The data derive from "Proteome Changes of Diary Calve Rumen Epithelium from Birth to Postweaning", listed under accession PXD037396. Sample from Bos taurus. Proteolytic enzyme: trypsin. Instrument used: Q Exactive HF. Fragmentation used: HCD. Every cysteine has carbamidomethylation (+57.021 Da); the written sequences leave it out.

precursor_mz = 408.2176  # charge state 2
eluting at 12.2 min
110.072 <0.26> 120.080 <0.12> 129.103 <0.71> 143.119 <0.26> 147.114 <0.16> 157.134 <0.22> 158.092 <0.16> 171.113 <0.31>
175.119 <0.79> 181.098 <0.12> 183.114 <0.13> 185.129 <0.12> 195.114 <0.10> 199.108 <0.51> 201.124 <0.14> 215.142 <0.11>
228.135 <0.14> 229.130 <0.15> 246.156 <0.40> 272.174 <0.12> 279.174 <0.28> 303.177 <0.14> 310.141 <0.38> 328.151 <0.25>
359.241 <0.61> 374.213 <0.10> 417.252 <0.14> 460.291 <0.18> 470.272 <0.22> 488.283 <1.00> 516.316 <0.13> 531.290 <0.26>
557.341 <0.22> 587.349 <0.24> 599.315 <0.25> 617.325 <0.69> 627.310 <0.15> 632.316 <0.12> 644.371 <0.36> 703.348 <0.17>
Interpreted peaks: 175.119 (y1), 246.156 (y2), 359.241 (y3), 488.283 (y4), 587.349 (y5), 328.151 (b3), 158.092 (y1-NH3), 229.130 (y2-NH3), 470.272 (y4-H2O), 310.141 (b3-H2O)
Call: (+42.01)-DAVELAR - 99%
Molecular formula: C34H58N10O13 | Calculated mass: 814.4185 Da | Precursor mass error: +2.7 ppm | Matched intensity: 39% | Bond coverage: 5 of 6 | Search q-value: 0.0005 | Protein: E3 ubiquitin-protein ligase TRIM17 (TRIM17, Q2T9Z0) | Protein positions: 2-8 | Neutral mass: 814.421 Da | Residues the ladder does not order: D1-A2